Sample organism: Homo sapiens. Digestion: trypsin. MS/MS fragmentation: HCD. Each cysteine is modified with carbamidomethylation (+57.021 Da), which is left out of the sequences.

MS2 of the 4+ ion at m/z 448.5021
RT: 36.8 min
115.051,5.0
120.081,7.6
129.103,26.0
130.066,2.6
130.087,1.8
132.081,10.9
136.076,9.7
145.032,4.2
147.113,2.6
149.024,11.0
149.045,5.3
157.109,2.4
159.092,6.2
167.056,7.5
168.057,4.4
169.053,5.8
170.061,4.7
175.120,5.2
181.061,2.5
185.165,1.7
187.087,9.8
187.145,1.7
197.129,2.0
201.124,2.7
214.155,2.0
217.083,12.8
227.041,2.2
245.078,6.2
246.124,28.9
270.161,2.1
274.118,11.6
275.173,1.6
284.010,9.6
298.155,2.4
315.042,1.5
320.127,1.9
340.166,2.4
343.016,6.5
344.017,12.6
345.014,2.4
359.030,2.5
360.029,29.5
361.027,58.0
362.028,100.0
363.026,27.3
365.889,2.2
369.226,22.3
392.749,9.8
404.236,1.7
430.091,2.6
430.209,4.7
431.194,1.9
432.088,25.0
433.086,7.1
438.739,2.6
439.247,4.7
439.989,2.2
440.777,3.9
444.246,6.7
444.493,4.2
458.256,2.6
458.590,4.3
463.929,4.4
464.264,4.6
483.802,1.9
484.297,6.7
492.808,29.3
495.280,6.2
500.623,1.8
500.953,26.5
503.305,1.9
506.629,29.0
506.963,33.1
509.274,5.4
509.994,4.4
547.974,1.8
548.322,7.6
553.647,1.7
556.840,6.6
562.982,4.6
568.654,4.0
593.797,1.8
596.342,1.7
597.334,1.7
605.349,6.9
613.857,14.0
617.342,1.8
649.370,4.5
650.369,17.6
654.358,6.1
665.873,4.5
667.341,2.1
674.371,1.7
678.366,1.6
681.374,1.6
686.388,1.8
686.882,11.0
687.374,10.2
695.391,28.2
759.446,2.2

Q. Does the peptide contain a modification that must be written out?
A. No, there is none to report.

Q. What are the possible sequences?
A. SWKYNQSISLRRPR
Probability: 0.99

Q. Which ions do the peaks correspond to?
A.
y1 +R	175.120
y6^2	392.749
y8^2 +SI	492.808
y9^2 +Q	556.840
y10^2 +N	613.857
y11^2 +Y	695.391
y11^3	463.929
y12^2 +K	759.446
y12^3	506.629
y13^3 +W	568.654
b2 +SW	274.118
b5^2 +KYN	340.166
y1-H2O	157.109
y7-NH3^2	440.777
y8-H2O^2	483.802
y8-NH3^2	484.297
y9-NH3^2	548.322
y10-NH3^2	605.349
y11-H2O^2	686.388
y11-NH3^2	686.882
a2	246.124
p-NH3^4	444.246
imm Y	136.076
imm W	159.092
p-NH3^4 isotope	444.493
y11^3 isotope	464.264
y12^3 isotope	506.963